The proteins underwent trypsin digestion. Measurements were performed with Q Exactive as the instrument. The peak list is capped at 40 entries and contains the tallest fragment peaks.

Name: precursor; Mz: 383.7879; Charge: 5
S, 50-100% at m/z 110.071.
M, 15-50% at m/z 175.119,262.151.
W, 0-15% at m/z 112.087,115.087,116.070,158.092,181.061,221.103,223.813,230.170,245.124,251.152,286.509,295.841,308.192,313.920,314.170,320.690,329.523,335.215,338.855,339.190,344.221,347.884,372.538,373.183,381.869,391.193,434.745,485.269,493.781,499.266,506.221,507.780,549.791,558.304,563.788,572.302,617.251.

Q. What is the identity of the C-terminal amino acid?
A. That is arginine (R).

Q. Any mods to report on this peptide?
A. Yes. The peptide carries the following: a TMT 6/10/11-plex tag on the N-terminus.

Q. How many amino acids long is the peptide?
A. Number of residues: 13.

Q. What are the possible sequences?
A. [TMT6plex]-RDRVEEEHEDESR (prob. 99%)

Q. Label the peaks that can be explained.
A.
imm H: 110.071
imm R-NH3: 112.087
y_1-NH3: 158.092
y_1: 175.119
tag ion: 230.170
y_2-NH3: 245.124
b_2^2: 251.152
y_2: 262.151
b_5^3: 295.841
b_3-NH3^2: 320.690
b_6^3: 338.855
b_6^3 iso1: 339.190
y_3-H2O: 373.183
b_7^3: 381.869
y_3: 391.193
b_5-NH3^2: 434.745
b_6-NH3^2: 499.266
y_4: 506.221
b_6^2: 507.780
b_7-NH3^2: 563.788
b_7^2: 572.302
y_5-H2O: 617.251

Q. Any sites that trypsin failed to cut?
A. missed=2; after R1 and R3.